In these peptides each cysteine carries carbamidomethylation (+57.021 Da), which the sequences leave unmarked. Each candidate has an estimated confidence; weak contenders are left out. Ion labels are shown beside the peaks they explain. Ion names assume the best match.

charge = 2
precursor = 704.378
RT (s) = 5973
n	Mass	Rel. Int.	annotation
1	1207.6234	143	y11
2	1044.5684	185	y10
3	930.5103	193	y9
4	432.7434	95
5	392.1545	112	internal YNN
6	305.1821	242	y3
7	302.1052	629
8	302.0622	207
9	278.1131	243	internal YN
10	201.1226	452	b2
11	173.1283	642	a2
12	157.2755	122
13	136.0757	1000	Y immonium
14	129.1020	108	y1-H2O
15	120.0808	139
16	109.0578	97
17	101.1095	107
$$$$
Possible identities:
- SLYNNLGDLLSAK 0.90
PTMs: none | Explained intensity: 70% | Bond coverage: 4 of 12 | Protein: Lipoprotein (BSQ49_02450, A0A3Q8C8S1) | Location: 82-94 | Order taken from the database: S1-L2, N5-L10, S11-K13

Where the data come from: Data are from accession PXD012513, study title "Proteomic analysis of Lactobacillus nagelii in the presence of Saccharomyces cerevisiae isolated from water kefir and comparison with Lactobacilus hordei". The sample: organism: Liquorilactobacillus hordei; strain: TMW 1.1822; material: whole culture cells; treatment: none (single culture); time: 10 hour; medium: water kefir medium. enzyme=trypsin. Mass spectrometer: Q Exactive HF. Fragmentation method: HCD.